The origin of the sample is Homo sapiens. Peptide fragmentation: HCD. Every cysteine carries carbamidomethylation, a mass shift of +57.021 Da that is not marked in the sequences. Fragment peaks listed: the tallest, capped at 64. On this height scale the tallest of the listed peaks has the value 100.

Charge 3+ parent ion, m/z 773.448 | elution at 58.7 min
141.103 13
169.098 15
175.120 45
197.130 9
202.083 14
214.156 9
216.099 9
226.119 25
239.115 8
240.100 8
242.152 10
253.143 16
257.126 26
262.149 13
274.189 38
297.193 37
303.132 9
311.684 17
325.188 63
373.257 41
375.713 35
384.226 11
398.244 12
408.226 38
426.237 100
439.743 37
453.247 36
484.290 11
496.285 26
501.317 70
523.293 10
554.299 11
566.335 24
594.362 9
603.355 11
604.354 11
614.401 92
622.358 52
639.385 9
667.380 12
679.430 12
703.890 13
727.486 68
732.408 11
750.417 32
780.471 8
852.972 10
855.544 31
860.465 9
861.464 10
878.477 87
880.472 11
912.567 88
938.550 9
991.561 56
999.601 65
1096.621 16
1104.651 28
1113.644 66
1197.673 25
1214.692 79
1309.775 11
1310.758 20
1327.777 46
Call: PAGVTPVQQILTNSGQLLQVVR
P(correct): 0.99
Calculated mass: 2317.3118 Da; Measured neutral mass: 2317.322 Da; Stretches of unproven order: P1-A2
Ions assigned:
141.103: a2
169.098: b2
175.120: y1
197.130: int PV
202.083: int NS
214.156: int QI-CO
216.099: int TN
226.119: b3
242.152: int QI
257.126: int QQ
274.189: y2
297.193: a4
303.132: int TNS
325.188: b4
373.257: y3
398.244: a5
408.226: b5-H2O
426.237: b5
453.247: int PVQQ
484.290: y4-NH3
501.317: y4
523.293: b6
566.335: int PVQQI
594.362: a7
604.354: b7-H2O
614.401: y5
622.358: b7
727.486: y6
732.408: b8-H2O
750.417: b8
855.544: y7
860.465: b9-H2O
861.464: b9-H2O iso1
878.477: b9
912.567: y8
938.550: y17-NH3++
991.561: b10
999.601: y9
1096.621: y10-NH3
1104.651: b11
1113.644: y10
1197.673: y11-NH3
1214.692: y11
1309.775: y12-H2O
1310.758: y12-NH3
1327.777: y12